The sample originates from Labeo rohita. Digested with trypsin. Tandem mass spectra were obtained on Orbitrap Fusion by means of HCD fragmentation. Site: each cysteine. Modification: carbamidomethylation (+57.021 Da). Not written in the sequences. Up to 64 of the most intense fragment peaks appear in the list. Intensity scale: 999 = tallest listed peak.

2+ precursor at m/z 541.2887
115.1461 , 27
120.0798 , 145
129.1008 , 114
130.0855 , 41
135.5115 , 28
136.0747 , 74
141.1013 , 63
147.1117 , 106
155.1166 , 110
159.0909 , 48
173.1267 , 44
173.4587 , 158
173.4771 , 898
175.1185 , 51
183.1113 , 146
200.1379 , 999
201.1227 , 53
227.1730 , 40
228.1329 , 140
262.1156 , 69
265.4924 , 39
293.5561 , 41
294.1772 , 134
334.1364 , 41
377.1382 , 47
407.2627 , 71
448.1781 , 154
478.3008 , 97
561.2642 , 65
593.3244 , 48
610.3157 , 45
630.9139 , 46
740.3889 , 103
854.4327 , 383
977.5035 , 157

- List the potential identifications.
  NINFDALFK, very high

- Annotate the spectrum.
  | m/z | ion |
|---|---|
| 200.1379 | a2 |
| 854.4327 | y7 |
| 448.1781 | int. NFDA |
| 120.0798 | Imm-F |
| 228.1329 | b2 |
| 294.1772 | y2 |
| 129.1008 | y1-H2O |
| 147.1117 | y1 |
| 740.3889 | y6 |
| 478.3008 | y4 |
| 407.2627 | y3 |
| 262.1156 | int. NF |
| 593.3244 | y5 |
| 130.0855 | y1-NH3 |
| 334.1364 | int. FDA |

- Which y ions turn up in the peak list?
  y1, y2, y3, y4, y5, y6 and y7.

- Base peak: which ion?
  You are looking at a2 at m/z 200.1379, which corresponds to the first 2 residues (NI), charge 1+, minus CO.